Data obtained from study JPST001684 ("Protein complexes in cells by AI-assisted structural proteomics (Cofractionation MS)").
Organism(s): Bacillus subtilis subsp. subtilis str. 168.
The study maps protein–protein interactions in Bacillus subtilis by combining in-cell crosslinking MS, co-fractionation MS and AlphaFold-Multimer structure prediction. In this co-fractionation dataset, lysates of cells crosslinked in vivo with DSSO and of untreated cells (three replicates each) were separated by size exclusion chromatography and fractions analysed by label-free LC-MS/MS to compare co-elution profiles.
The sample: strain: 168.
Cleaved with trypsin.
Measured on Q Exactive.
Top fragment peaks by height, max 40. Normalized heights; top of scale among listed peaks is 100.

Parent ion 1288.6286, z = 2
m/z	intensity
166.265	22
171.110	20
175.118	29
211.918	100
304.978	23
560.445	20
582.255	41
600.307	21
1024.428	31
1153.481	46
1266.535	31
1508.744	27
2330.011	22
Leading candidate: GLEAASAQLEVIQIEGQAADYEDR (good)
PTMs: none; Elemental formula: C109H174N30O42; Calculated monoisotopic mass: 2575.2402 Da; Mass error: +1.0 ppm; Share of listed intensity explained: 50%; Backbone bonds with an ion: 7 of 23; Protein match: Surfactin synthase subunit 1 (srfAA, P27206)
Ion assignments:
ion	m/z
y1 +R	175.118
y4 +YED	582.255
y9	1024.428
y10 +E	1153.481
y11 +I	1266.535
b2 +GL	171.110
b7	600.307